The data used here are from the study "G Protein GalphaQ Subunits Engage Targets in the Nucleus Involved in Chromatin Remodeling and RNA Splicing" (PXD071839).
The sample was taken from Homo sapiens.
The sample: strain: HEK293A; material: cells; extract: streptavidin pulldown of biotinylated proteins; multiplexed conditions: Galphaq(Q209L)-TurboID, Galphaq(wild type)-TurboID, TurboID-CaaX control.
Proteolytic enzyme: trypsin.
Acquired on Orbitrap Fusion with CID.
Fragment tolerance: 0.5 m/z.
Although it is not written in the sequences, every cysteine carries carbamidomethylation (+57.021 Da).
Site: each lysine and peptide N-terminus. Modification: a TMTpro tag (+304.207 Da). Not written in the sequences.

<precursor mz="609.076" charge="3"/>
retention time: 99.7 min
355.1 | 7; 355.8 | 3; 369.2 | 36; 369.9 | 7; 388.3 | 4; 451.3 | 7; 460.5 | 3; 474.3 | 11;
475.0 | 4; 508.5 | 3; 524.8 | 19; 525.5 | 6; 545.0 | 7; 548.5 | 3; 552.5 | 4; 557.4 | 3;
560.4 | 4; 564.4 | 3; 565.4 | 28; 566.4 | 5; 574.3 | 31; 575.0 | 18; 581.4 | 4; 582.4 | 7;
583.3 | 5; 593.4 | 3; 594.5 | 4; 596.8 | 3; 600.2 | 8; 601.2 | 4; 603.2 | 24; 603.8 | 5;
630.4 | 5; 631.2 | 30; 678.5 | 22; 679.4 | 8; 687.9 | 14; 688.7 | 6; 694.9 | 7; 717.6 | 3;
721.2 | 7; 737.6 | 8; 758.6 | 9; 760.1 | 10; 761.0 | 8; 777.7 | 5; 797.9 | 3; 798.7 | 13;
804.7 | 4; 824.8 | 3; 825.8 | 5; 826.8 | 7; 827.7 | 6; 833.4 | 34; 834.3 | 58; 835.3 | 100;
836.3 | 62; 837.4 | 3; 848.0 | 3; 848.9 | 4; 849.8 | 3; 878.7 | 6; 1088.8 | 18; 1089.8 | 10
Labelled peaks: 451.3 [y1 +K]; 565.4 [y2 +N]; 678.5 [y3 +L]; 777.7 [y4 +V]; 878.7 [y5 +T]; 1088.8 [y7 +PL]; 545.0 [y7++]; 737.6 [b1 +K]; 369.2 [b1++]; 474.3 [b3++ +PL]; 524.8 [b4++ +T]; 574.3 [b5++ +V]; 631.2 [b6++ +L]; 687.9 [b7++ +N]; 603.2 [precursor-H2O+++]; 566.4 [y2 isotope]; 679.4 [y3 isotope]; 1089.8 [y7 isotope]
Putative peptide: KPLTVLNK (prob. 99%)
Formula: C66[13C]21H152N14[15N]6O20
Bonds covered: 6 of 7
Protein: Serine/threonine-protein kinase PLK1 (PLK1, P53350)
Precursor neutral mass: 1824.206 Da